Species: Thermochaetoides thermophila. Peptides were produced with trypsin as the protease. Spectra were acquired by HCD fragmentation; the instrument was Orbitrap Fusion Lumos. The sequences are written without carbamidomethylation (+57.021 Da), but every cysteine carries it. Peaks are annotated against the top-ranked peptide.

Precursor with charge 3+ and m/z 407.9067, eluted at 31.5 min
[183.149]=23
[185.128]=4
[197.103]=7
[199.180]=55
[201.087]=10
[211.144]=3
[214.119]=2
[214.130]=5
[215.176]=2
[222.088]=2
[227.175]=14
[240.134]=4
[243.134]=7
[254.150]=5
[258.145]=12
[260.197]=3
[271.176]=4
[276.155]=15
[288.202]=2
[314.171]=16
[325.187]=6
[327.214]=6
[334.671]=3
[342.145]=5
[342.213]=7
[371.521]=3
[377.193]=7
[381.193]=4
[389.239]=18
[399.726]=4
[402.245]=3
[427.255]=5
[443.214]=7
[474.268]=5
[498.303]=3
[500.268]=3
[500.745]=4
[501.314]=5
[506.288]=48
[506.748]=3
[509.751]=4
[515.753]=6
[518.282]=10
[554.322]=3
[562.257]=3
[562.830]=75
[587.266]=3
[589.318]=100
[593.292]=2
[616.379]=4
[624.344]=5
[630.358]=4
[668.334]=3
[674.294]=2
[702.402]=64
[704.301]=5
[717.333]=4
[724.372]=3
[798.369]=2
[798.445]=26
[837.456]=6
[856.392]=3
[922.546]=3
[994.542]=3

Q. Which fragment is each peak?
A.
| m/z | ion |
|---|---|
| 288.20 | y(2) +LR |
| 402.25 | y(3) +N |
| 501.31 | y(4) +V |
| 630.36 | y(5) +E |
| 798.45 | y(7) +PA |
| 399.73 | y(7)^2 |
| 506.29 | y(9)^2 +GR |
| 562.83 | y(10)^2 +I |
| 211.14 | b(2) +PI |
| 271.18 | y(2)-17 |
| 994.54 | y(9)-17 |
| 554.32 | y(10)-17^2 |
| 183.15 | a(2) |
| 327.21 | int. IGR |

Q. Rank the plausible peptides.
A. PIGRPAEVNLR
Confidence in the match: 0.99

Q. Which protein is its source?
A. SURF1-like protein (CTHT_0013070, G0S1C1, Chaetomium thermophilum), residues 287 to 297.

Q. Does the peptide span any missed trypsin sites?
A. Zero missed sites.